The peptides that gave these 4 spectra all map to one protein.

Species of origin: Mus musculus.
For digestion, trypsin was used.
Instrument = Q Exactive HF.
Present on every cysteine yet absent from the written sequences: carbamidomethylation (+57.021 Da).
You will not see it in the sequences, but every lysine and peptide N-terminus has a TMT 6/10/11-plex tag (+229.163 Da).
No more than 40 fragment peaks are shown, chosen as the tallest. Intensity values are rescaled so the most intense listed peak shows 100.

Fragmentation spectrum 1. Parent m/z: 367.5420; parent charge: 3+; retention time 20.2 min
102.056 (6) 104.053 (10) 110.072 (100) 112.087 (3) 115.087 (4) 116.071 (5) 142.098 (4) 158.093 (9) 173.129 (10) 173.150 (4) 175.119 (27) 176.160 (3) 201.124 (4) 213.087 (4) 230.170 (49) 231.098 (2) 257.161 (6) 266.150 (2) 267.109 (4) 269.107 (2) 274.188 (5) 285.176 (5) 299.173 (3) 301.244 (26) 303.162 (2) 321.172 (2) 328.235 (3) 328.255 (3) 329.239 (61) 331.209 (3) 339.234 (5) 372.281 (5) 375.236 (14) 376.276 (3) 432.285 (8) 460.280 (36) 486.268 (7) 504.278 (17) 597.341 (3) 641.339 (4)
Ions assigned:
175.119,y1 +R
274.188,y2 +V
375.236,y3 +T
504.278,y4 +E
641.339,y5 +H
321.172,y5^2
329.239,b1 +V
460.280,b2 +M
597.341,b3 +H
299.173,b3^2
158.093,y1-17
257.161,y2-17
486.268,y4-18
301.244,a1
432.285,a2
173.129,internal-TV-28
201.124,internal-TV
213.087,internal-ET-18
231.098,internal-ET
267.109,internal-HE
269.107,internal-MH
102.056,Imm-E
104.053,Imm-M
110.072,Imm-H
112.087,Imm-R-17
230.170,tag ion
Candidate sequences:
- VMHETVR (prob. 99%)

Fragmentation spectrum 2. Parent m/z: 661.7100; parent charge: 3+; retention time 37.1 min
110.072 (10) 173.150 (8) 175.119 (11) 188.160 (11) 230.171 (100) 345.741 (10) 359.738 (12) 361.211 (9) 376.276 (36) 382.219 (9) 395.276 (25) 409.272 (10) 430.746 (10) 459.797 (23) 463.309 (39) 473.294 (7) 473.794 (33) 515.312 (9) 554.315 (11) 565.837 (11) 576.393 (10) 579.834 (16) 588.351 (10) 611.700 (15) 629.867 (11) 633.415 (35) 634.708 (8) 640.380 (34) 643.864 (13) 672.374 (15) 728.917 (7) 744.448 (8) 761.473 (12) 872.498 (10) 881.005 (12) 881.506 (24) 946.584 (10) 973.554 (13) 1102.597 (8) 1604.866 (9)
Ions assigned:
376.276,y1 +K
463.309,y2 +S
576.393,y3 +L
633.415,y4 +G
761.473,y5 +Q
361.211,b1 +M
359.738,b2^2 +K
409.272,b3^2 +V
946.584,b4 +E
473.794,b4^2
744.448,y5-17
872.498,y6-18
973.554,y7-64
1102.597,y8-64
640.380,precursor-64^3
230.171,tag ion
Candidate sequences:
- MKVEM[Oxidation]EQGLSK (prob. 90%)

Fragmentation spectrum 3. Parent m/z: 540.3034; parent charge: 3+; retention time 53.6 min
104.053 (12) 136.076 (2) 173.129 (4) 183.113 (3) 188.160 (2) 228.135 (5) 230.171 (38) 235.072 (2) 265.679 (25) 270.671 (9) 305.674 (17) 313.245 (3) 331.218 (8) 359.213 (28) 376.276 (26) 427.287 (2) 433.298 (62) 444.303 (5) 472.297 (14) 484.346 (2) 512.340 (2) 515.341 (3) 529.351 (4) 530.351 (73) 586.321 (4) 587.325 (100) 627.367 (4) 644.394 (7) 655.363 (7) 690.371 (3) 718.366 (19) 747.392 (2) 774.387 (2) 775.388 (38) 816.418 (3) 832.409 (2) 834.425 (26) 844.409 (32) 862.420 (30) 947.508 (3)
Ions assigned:
376.276,y1 +K
433.298,y2 +G
530.351,y3 +P
265.679,y3^2
644.394,y4 +N
359.213,b1 +E
472.297,b2 +I
587.325,b3 +D
718.366,b4 +M
775.388,b5 +G
862.420,b6 +S
512.340,y3-18
627.367,y4-17
844.409,b6-18
331.218,a1
444.303,a2
690.371,a4
747.392,a5
834.425,a6
228.135,internal-LN
104.053,Imm-M
230.171,tag ion
Candidate sequences:
- EIDMGSLNPGK (prob. 99%)

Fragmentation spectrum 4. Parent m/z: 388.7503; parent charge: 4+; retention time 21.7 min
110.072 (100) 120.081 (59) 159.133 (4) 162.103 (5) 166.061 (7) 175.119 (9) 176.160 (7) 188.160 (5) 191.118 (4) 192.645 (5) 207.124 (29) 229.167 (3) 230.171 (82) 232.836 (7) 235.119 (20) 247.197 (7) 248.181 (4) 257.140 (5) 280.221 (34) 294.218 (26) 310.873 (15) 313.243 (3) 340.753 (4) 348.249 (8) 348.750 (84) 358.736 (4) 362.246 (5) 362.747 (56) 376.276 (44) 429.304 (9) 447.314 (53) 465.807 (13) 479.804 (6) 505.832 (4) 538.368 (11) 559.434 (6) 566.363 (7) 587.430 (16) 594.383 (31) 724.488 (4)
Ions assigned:
376.276,y1 +K
447.314,y2 +A
594.383,y3 +F
587.430,b1 +K
294.218,b1^2
724.488,b2 +H
362.747,b2^2
479.804,b4^2 +PH
429.304,y2-18
559.434,a1
207.124,internal-HP-28
235.119,internal-HP
110.072,Imm-H
120.081,Imm-F
230.171,tag ion
Candidate sequences:
- KHPHFAK (prob. 99%)

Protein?
Hexokinase-2 (Hk2, O08528).

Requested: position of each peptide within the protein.
EIDMGSLNPGK (280-290), KHPHFAK (419-425), MKVEMEQGLSK (491-501), VMHETVR (874-880).

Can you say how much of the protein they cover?
Out of 917 residues, 36; that is 4%.